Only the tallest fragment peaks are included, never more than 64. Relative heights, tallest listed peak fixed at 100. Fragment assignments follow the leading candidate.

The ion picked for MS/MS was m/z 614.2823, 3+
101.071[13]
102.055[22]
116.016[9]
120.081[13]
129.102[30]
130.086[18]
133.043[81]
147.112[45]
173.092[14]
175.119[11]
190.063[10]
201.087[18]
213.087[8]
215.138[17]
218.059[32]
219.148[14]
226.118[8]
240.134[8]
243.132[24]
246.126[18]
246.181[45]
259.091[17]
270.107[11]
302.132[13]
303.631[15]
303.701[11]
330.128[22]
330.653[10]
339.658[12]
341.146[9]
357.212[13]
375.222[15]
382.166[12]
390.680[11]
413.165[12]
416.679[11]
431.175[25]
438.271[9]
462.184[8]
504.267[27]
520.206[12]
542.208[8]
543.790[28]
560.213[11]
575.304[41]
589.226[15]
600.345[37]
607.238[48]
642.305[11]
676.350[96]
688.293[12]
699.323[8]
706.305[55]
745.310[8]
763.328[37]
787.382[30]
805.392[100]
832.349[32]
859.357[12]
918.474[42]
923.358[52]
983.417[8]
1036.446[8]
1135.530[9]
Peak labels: 147.112 y1, 246.181 y2, 375.222 y3, 504.267 y4, 575.304 y5, 676.350 y6, 805.392 y7, 918.474 y8, 1135.530 y10, 520.206 b4, 607.238 b5, 706.305 b6, 763.328 b7, 382.166 b7 2+, 923.358 b8, 462.184 b8 2+, 1036.446 b9, 129.102 y1-H2O, 130.086 y1-NH3, 357.212 y3-H2O, 787.382 y7-H2O, 589.226 b5-H2O, 642.305 b6-CH4SO, 688.293 b6-H2O, 745.310 b7-H2O, 859.357 b8-CH4SO, 173.092 internal-TA, 190.063 internal-GC[+57.0215]-CO, 201.087 internal-AE, 215.138 internal-LE-CO, 218.059 internal-GC[+57.0215], 243.132 internal-LE, 259.091 internal-EE, 302.132 internal-DSV, 330.128 internal-AEE, 431.175 internal-EDSV, 102.055 imm. E, 133.043 imm. C(cam)
Best match: KM[+15.9949]EDSVGC[+57.0215]LETAEEVK
Posterior probability: 99%
Elemental formula: C74H125N19O31S2
Precursor error: +1.1 ppm
Backbone bonds with an ion: 12 of 15
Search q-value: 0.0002
Source protein: Myosin-9 (MYH9, P35579)
Position in protein: 1372-1387
Taxon: Homo sapiens
Neutral mass: 1839.825 Da
Stretches of unproven order: K1-D4

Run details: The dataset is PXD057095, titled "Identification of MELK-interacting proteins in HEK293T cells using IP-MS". The sample was obtained from Homo sapiens. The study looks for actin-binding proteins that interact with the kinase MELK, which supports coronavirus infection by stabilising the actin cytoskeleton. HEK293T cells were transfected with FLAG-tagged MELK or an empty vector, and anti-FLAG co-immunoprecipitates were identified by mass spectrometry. The sample: strain: HEK293T; material: cell lysate; extract: anti-FLAG immunoprecipitate, 3×FLAG peptide eluate; time: 48 h after transfection. The proteins had been digested by trypsin. Instrument = Q Exactive HF; fragmentation = HCD.